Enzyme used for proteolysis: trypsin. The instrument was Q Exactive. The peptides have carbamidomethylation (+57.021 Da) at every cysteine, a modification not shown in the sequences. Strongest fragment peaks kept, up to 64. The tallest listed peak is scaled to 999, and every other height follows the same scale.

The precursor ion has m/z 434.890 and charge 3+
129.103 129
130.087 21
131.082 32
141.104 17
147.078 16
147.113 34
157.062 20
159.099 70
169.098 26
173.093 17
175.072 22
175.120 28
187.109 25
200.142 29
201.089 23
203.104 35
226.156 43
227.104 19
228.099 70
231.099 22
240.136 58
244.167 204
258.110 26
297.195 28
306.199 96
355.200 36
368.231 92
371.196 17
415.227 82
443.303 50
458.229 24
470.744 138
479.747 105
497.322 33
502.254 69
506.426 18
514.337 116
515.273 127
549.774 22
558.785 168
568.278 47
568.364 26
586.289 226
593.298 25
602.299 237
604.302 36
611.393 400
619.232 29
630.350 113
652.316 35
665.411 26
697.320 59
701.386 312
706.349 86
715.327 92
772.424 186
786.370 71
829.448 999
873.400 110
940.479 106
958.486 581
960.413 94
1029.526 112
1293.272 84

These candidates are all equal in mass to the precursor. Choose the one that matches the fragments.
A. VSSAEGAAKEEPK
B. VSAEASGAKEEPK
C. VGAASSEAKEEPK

Selected: A, VSSAEGAAKEEPK. The matched b and y ions number 15 for A, 9 for B and 7 for C.

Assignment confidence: 99%
Labelled peaks:
y1+: 147.113
y2+: 244.167
y4+: 502.254
y5+: 630.350
y6+: 701.386
y7+: 772.424
y8+: 829.448
y8++: 415.227
y9+: 958.486
y9++: 479.747
y10+: 1029.526
y10++: 515.273
y11++: 558.785
y12++: 602.299
b2+: 187.109
y1-H2O+: 129.103
y1-NH3+: 130.087
y2-H2O+: 226.156
y3-H2O+: 355.200
y9-H2O+: 940.479
y9-H2O++: 470.744
y11-H2O++: 549.774
y12-H2O++: 593.298
b2-H2O+: 169.098
SS-CO internal: 147.078
SS-H2O internal: 157.062
AE-CO internal: 173.093
SS internal: 175.072
AK internal: 200.142
AE internal: 201.089
EP internal: 227.104
AEG internal: 258.110
AKEE internal: 458.229